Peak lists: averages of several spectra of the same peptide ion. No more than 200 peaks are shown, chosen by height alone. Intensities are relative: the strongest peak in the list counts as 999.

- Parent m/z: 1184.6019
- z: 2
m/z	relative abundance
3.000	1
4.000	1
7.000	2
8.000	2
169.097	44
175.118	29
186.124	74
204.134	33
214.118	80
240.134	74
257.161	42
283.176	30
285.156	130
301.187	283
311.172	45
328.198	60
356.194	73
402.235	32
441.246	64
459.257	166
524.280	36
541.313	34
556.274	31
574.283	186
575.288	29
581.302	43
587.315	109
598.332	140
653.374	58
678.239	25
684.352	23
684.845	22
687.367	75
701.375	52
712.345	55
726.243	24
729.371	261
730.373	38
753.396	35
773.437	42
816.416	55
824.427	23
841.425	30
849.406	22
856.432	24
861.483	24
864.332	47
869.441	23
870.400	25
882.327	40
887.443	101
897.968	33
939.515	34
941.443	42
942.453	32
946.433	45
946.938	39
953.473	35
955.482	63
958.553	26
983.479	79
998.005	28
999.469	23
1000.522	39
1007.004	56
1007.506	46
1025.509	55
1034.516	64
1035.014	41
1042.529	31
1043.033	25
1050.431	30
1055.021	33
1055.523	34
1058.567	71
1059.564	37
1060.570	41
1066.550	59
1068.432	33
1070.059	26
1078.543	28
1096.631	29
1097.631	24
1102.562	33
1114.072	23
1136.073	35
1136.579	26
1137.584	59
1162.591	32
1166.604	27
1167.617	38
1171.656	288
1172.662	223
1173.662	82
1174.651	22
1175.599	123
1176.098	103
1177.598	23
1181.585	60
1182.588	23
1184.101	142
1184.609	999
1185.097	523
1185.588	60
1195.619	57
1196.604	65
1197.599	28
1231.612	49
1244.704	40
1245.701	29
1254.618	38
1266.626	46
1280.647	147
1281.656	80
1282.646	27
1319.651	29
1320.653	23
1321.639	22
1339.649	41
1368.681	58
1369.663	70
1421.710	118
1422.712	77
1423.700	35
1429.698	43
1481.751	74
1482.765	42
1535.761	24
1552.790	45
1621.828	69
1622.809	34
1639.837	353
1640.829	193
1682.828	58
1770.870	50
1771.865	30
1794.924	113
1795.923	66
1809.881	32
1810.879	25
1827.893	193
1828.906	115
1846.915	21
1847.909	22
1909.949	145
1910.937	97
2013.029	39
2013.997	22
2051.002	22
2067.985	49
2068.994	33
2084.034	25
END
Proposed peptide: AAAAAKGM[+15.9949]PLYEH[+42.0106]IAELNGTPGK (90%)
PTMs: oxidation on M8 and acetylation on H13 | Matched intensity: 42% | Cleavages seen: 10 of 22 | From protein: Enolase (eno, P0A6P9) | Residues: 121-143 | Species: Escherichia coli
Labelled peaks: 1184.609 parent(2+), 1185.097 parent(2+) 13C, 301.187 y3, 1827.893 y16, 459.257 y5, 1909.949 b18, 285.156 b4, 1175.599 parent-H2O(2+), 1828.906 y16 13C, 1176.098 parent-H2O(2+) 13C, 1910.937 b18 13C, 214.118 b3, 186.124 a3, 356.194 b5, 1369.663 b13, 441.246 y5-H2O, 1034.516 b20(2+), 955.482 b18(2+), 328.198 a5, 1185.588 parent(2+) 13C2, 1682.828 b16, 1007.004 y18(2+), 1025.509 b20-H2O(2+), 1007.506 y18(2+) 13C, 581.302 y11-NH3(2+), 257.161 a4, 1035.014 b20(2+) 13C, 2013.029 y18, 524.280 b7-NH3, 541.313 b7, 1102.562 b22-H2O(2+), 204.134 y2, 1809.881 y16-H2O, 402.235 y4, 1042.529 y19(2+), 556.274 y6-NH3, 283.176 y3-H2O, 998.005 y18-H2O(2+), 1810.879 y16-H2O 13C, 2084.034 y19, 1043.033 y19(2+) 13C, 1535.761 b15-H2O, 869.441 y9-NH3, 2051.002 b20-NH3

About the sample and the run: Material from Escherichia coli was analysed. The data were collected using HCD fragmentation.